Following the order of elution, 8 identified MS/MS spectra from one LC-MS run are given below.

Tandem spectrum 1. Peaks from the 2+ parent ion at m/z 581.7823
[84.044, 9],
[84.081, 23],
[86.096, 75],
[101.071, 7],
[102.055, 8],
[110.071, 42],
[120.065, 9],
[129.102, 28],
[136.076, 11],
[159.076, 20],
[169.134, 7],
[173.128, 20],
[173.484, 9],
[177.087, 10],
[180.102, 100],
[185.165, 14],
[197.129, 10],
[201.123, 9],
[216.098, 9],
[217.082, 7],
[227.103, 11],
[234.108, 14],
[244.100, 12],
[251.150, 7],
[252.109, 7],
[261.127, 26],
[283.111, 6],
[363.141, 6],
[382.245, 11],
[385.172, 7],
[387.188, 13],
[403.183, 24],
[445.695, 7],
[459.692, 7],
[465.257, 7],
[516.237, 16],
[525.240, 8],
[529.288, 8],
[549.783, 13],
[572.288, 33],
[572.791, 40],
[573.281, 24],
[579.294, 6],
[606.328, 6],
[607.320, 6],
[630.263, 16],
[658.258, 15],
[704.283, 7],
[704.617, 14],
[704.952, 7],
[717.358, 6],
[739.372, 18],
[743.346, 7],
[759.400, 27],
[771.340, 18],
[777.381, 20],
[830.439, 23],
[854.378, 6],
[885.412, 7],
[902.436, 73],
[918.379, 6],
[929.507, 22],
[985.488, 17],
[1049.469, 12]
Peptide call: IM(+15.99)YDQNHLL
Estimated probability: 0.99
Peak annotations: 86.096 (L/I immonium), 902.436 (y7), 110.071 (H immonium), 261.127 (b2), 739.372 (y6), 516.237 (b8^2+), 549.783 (prec-CH4SO^2+), 1049.469 (y8), 136.076 (Y immonium), 382.245 (y3), 197.129 (b2-CH4SO), 84.044 (Q-NH3 immonium), 525.240 (y8^2+), 459.692 (b7^2+), 101.071 (Q immonium), 885.412 (y7-NH3), 918.379 (b7), 607.320 (y5-NH3), 854.378 (b7-CH4SO)

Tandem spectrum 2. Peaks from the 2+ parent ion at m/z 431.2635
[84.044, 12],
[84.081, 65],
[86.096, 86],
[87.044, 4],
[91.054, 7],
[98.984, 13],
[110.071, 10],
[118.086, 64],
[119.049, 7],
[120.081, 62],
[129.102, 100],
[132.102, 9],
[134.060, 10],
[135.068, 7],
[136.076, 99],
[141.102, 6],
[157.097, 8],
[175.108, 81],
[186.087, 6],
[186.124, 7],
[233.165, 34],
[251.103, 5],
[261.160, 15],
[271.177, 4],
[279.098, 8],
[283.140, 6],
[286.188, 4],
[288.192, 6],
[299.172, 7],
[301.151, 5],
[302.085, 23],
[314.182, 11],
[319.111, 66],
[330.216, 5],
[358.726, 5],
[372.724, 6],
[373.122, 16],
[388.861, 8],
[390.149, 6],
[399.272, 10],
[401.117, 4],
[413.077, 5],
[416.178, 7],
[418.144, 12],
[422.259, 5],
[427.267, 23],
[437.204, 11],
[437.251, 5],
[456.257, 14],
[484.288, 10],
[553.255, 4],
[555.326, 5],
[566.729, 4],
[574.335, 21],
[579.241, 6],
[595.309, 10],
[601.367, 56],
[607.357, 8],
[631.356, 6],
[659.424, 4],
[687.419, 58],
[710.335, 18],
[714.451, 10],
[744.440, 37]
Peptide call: FLKGGALGV
Estimated probability: 0.99
Peak annotations: 86.096 (L/I immonium), 175.108 (y2), 84.081 (K-NH3 immonium), 118.086 (y1), 120.081 (F immonium), 687.419 (b7), 601.367 (y7), 744.440 (b8), 233.165 (a2), 574.335 (b6), 261.160 (b2), 314.182 (internal KGGA), 714.451 (y8), 157.097 (y2-H2O), 299.172 (internal GGAL), 186.124 (internal KG), 288.192 (y3), 372.724 (b8^2+), 186.087 (internal GGA), 422.259 (prec-H2O^2+), 659.424 (a7)

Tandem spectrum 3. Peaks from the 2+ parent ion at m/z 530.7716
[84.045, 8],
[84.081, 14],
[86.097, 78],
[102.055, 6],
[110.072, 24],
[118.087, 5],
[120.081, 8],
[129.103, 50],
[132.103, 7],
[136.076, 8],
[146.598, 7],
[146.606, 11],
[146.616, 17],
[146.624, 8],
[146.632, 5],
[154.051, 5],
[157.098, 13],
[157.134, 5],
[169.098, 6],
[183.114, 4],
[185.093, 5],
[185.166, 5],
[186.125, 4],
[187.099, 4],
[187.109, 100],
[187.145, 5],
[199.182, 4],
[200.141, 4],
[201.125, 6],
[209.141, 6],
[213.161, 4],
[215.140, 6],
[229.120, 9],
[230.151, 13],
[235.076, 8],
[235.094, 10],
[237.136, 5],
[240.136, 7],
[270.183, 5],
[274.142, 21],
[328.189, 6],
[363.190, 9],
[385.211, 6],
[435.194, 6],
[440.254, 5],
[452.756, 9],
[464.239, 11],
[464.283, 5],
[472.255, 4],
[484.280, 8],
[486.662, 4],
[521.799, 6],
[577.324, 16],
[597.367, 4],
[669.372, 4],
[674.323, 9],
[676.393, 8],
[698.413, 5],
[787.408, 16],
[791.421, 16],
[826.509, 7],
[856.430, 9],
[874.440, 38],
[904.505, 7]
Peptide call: SM(+15.99)LSPAALSPA
Estimated probability: 0.99
Peak annotations: 187.109 (y2), 86.097 (L/I immonium), 874.440 (b9), 274.142 (y3), 787.408 (b8), 674.323 (b7), 856.430 (b9-H2O), 235.076 (b2), 240.136 (internal PAA), 435.194 (b4), 169.098 (y2-H2O), 440.254 (y5-H2O)

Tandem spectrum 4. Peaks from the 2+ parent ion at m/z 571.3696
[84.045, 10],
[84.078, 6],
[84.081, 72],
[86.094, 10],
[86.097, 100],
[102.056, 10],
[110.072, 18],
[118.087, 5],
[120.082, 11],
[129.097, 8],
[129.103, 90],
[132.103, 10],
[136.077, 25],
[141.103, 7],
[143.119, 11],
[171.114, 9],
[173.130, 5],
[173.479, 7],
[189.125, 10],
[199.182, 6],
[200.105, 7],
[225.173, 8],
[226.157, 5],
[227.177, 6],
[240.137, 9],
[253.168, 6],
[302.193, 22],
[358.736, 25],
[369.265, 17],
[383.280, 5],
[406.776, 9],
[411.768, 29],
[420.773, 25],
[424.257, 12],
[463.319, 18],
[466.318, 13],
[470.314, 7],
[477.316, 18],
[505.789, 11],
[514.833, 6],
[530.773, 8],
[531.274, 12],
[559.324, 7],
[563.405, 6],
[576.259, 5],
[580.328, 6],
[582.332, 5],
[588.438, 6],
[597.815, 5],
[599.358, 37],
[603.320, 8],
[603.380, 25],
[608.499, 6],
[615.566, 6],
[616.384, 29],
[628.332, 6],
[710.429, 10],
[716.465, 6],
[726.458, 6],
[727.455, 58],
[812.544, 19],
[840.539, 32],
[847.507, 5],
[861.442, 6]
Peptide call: RLLSEKILGL
Estimated probability: 0.99
Peak annotations: 86.097 (L/I immonium), 84.081 (K-NH3 immonium), 727.455 (b6), 599.358 (b5), 840.539 (b7), 411.768 (b7-H2O^2+), 420.773 (b7^2+), 812.544 (a7), 477.316 (b8^2+), 132.103 (y1), 710.429 (b6-NH3), 84.045 (E-H2O immonium), 102.056 (E immonium), 189.125 (y2), 171.114 (y2-H2O), 470.314 (b4), 253.168 (b2-NH3), 582.332 (b5-NH3), 383.280 (b3)

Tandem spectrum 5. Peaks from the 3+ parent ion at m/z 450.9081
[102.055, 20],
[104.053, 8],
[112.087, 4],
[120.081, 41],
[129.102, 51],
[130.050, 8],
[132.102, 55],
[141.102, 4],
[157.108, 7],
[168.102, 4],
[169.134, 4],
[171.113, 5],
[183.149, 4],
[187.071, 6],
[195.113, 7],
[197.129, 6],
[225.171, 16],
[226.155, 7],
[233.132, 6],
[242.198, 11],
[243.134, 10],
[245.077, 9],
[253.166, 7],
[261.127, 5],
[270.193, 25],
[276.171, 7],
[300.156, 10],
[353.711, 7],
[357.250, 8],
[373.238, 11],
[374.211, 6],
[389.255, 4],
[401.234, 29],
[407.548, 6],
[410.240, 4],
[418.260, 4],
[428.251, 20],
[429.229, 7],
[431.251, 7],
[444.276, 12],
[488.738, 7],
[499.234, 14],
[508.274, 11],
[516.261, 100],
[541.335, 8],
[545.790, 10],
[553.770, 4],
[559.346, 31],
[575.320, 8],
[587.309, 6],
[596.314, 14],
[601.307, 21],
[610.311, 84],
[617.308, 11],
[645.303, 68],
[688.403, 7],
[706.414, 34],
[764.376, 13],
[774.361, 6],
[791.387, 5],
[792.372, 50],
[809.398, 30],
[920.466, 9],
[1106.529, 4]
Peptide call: RLMDEFKIGEL
Estimated probability: 0.99
Peak annotations: 516.261 (b4), 610.311 (b10^2+), 645.303 (b5), 132.102 (y1), 792.372 (b6), 120.081 (F immonium), 706.414 (y6), 559.346 (y5), 401.234 (b3), 270.193 (b2), 601.307 (b10-H2O^2+), 102.055 (E immonium), 428.251 (internal KIGE), 499.234 (b4-NH3), 764.376 (a6), 508.274 (b8-H2O^2+), 617.308 (a5), 242.198 (a2), 373.238 (a3), 300.156 (y3-H2O), 545.790 (b9^2+), 243.134 (y2-H2O), 245.077 (internal DE), 920.466 (b7), 104.053 (M immonium), 541.335 (y5-H2O), 353.711 (y6^2+), 688.403 (y6-H2O), 276.171 (internal FK), 431.251 (y4), 253.166 (b2-NH3), 187.071 (internal GE), 774.361 (b6-H2O), 171.113 (internal IG), 112.087 (R-NH3 immonium), 389.255 (internal FKI)

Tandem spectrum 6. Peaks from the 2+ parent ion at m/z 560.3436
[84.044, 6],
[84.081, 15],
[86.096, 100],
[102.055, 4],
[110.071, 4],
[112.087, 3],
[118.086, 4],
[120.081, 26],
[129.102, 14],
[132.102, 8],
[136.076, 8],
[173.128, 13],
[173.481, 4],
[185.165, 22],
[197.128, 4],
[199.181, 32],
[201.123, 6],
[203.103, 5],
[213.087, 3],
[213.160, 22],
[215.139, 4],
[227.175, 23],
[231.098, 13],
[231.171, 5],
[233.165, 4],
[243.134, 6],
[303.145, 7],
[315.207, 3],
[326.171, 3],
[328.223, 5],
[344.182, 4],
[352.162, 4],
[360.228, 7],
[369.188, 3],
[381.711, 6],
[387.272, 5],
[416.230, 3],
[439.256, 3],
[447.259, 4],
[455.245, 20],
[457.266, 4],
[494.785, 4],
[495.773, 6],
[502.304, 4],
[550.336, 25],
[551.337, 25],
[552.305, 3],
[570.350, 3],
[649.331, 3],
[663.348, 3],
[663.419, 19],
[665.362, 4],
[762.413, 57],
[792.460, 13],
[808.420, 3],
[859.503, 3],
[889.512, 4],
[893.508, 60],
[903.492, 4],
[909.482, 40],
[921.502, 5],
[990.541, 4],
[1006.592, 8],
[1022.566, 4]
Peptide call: ILTEIYRIV
Estimated probability: 0.99
Peak annotations: 86.096 (L/I immonium), 893.508 (y7), 199.181 (a2), 551.337 (prec-H2O^2+), 550.336 (y4), 227.175 (b2), 663.419 (y5), 231.098 (internal TE), 792.460 (y6), 136.076 (Y immonium), 1006.592 (y8), 84.044 (E-H2O immonium), 243.134 (internal EI), 203.103 (internal TE-CO), 387.272 (y3), 231.171 (y2), 328.223 (b3), 447.259 (y7^2+), 889.512 (b7), 102.055 (E immonium), 215.139 (internal LT), 457.266 (b4), 344.182 (internal LTE), 118.086 (y1), 197.128 (internal LT-H2O), 439.256 (b4-H2O), 570.350 (b5), 112.087 (R-NH3 immonium), 213.087 (internal TE-H2O), 326.171 (internal LTE-H2O)
Likely also present: VLFPDRYVL (2+, m/z 561.32): 132.102 (y1), 213.160 (b2), 360.228 (b3), 665.362 (y5), 762.413 (y6), 909.482 (y7), 990.541 (b8), 1022.566 (y8)

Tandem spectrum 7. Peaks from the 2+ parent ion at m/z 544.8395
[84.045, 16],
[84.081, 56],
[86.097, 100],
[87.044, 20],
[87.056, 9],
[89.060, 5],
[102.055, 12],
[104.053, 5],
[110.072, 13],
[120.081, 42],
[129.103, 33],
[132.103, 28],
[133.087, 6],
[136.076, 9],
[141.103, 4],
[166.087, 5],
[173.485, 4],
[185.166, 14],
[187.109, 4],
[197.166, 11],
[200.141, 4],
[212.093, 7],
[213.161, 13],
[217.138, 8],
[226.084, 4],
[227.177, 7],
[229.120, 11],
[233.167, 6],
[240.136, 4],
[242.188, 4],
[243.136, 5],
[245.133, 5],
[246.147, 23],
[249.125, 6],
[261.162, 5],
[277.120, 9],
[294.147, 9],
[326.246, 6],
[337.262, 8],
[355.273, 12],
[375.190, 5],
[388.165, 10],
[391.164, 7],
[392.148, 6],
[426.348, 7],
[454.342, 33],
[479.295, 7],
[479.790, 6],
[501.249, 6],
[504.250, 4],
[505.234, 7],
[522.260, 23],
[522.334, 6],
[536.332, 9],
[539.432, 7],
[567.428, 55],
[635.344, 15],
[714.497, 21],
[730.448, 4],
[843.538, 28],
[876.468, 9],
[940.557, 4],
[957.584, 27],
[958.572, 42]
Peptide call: KLLVIFENI
Estimated probability: 0.99
Peak annotations: 86.097 (L/I immonium), 84.081 (K-NH3 immonium), 567.428 (b5), 120.081 (F immonium), 454.342 (b4), 843.538 (b7), 132.103 (y1), 957.584 (b8), 522.260 (y4), 246.147 (y2), 714.497 (b6), 84.045 (E-H2O immonium), 635.344 (y5), 185.166 (internal LV-CO), 213.161 (internal LV), 355.273 (b3), 102.055 (E immonium), 229.120 (y2-NH3), 536.332 (prec-NH3^2+), 277.120 (internal FE), 87.056 (N immonium), 337.262 (b3-H2O), 539.432 (a5), 227.177 (internal LL), 426.348 (a4), 391.164 (internal FEN), 479.295 (b8^2+), 505.234 (y4-NH3), 233.167 (internal IF-CO), 326.246 (internal LLV), 249.125 (internal FE-CO), 261.162 (internal IF), 375.190 (y3), 242.188 (b2), 504.250 (y4-H2O), 940.557 (b8-NH3)

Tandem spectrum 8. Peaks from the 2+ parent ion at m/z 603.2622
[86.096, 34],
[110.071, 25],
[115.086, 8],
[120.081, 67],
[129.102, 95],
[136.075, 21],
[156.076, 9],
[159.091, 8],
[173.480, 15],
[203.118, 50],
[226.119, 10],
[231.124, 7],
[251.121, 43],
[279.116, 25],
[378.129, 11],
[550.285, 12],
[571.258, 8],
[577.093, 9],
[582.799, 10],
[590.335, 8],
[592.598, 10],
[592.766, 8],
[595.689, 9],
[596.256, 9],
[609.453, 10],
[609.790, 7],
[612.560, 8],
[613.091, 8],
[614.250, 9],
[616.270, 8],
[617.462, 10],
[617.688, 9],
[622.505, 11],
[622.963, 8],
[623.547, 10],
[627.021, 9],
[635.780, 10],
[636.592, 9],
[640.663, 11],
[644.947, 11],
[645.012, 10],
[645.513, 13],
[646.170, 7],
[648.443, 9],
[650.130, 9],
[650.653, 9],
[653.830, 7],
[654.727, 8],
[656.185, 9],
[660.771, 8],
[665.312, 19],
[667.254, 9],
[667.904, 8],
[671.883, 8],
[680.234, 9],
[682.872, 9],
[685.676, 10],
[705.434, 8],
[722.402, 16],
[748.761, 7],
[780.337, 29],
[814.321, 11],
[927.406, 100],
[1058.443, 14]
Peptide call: FMFDDMMRI
Estimated probability: 0.99
Peak annotations: 927.406 (y7), 120.081 (F immonium), 251.121 (a2), 86.096 (L/I immonium), 780.337 (y6), 279.116 (b2), 665.312 (y5), 1058.443 (y8), 550.285 (y4), 378.129 (internal FDD)

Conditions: organism=Homo sapiens. The sample: run type: fraction series; strain: SK-N-MC expressing HLA-A*02:01; material: cells; health: Ewing sarcoma; treatment: interferon gamma; dose: 100 IU/mL; time: 24 h; extract: HLA class I peptides (bb7.2 immunoprecipitation); fraction: 10. The samples were not digested with a protease. Instrument: Orbitrap Fusion; fragmentation: HCD.